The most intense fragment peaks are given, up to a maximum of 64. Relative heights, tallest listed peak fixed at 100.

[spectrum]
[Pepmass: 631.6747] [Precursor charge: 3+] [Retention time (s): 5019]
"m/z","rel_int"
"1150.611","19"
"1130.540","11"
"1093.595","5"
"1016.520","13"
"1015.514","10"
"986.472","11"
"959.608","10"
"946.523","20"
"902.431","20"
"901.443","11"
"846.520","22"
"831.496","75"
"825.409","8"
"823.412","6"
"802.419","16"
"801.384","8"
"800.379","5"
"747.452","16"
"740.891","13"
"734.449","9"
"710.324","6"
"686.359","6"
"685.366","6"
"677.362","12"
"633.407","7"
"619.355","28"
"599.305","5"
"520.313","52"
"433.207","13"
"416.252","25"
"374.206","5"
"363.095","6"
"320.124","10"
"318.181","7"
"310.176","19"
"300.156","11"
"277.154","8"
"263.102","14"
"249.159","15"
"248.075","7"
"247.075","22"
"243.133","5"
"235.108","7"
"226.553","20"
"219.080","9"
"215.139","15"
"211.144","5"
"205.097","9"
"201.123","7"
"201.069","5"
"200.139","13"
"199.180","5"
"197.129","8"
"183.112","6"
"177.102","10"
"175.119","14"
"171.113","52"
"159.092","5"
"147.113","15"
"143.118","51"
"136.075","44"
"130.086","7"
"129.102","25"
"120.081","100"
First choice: GLELGADDYIVKPFSIR
P(correct): 99%
Mods: none
Mass error: -1.1 ppm
Explained intensity: 39%
Cleavages seen: 9 of 16
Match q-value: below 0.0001
Protein's organism: Fervidobacterium pennivorans
Cleavage: one end was not made by the enzyme
Order taken from the database: G1-L2, G5-Y9, F14-I16
Peak annotations:
imm F 120.081
b(2) 171.113
a(2) 143.118
imm Y 136.075
y(5) 619.355
y(7) 846.520
y(5)^2+ 310.176
y(6) 747.452
y(1) 175.119
y(13)^2+ 740.891
b(13)-H2O^2+ 677.362
b(3) 300.156
y(8) 959.608
b(13)^2+ 686.359

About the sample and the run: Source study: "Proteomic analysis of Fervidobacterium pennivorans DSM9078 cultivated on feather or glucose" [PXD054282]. The sample was taken from Fervidobacterium pennivorans DSM 9078. Sample conditions: strain: DSM 9078; genome: CP003260. The proteins had been digested by trypsin. The mass spectrometer used for acquisition was Orbitrap Exploris 480.